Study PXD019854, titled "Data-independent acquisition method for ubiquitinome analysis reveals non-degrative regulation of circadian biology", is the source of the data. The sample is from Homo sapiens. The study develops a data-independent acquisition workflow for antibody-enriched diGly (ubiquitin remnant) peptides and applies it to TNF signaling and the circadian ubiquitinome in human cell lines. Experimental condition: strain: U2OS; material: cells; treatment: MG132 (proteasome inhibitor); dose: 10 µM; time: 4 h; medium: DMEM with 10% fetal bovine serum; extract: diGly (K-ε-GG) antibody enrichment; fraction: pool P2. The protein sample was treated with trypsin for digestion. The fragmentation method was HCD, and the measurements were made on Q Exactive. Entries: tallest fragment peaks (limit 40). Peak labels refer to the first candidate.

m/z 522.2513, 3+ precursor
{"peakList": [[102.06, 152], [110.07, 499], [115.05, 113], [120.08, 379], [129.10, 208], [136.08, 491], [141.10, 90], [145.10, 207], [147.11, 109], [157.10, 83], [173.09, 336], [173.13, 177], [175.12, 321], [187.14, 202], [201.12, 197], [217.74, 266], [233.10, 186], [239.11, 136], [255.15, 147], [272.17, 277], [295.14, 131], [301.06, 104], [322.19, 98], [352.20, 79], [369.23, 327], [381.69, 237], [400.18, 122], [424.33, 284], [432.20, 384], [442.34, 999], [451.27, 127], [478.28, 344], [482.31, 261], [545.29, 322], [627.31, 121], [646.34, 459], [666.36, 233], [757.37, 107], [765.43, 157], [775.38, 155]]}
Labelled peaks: 102.06: imm. E, 136.08: imm. Y, 175.12: y1, 255.15: y2-17, 272.17: y2, 432.20: y3, 545.29: y4, 627.31: b5, 646.34: y5, 757.37: y6-18, 775.38: y6
Match: PGTK[GG]EYETLC[Carbamidomethyl]PR - 99%
Chemical formula: C66H105N19O23S; Monoisotopic mass: 1563.7351 Da; Precursor error: -2.0 ppm; Share of listed intensity explained: 31%; Bonds covered: 7 of 11; Residues whose order the peaks leave open: P1-E5